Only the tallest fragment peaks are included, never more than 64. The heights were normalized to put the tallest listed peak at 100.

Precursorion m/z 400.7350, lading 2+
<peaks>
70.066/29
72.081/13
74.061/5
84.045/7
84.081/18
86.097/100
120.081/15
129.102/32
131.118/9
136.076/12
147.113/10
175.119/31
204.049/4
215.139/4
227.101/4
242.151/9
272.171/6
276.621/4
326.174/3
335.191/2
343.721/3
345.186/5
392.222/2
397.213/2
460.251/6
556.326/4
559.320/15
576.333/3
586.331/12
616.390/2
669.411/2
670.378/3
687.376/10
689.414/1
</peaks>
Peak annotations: 175.119 [y1]; 272.171 [y2]; 586.331 [y5]; 687.376 [y6]; 215.139 [b2]; 335.191 [y6-18^2]; 326.174 [b3-17]; 392.222 [precursor-17^2]; 70.066 [immonium P]; 72.081 [immonium V]; 74.061 [immonium T]; 84.045 [immonium Q-17]; 86.097 [immonium L/I]
Proposed peptide: LTQVSPR (prob. 45%) / LQVSTPR (prob. 15%)

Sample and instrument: The material is from Mus musculus. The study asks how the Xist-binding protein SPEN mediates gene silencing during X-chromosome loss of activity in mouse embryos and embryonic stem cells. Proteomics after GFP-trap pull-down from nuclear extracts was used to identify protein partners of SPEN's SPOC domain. The sample: material: nuclear extract; extract: GFP-trap immunoprecipitate. The peptides come from proteins digested with trypsin. Acquisition details: instrument Q Exactive HF-X, fragmentation HCD.